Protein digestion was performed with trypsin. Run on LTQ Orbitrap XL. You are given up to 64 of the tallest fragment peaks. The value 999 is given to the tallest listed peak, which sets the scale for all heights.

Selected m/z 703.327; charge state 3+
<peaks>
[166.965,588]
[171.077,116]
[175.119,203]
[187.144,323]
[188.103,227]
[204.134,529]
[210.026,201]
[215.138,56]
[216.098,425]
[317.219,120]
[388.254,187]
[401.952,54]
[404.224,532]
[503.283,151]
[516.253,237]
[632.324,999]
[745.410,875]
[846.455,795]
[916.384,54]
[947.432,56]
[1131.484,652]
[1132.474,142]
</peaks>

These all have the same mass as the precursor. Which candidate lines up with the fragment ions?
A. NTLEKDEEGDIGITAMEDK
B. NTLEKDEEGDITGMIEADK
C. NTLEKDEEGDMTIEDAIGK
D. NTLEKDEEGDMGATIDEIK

NTLEKDEEGDMTIEDAIGK, option C.

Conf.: high
Marked peaks:
ion	m/z
internal TL-CO	187.144
a2	188.103
y2	204.134
internal TL	215.138
b2	216.098
y3	317.219
y4	388.254
y5	503.283
y6	632.324
y7	745.410
y8	846.455
b10	1131.484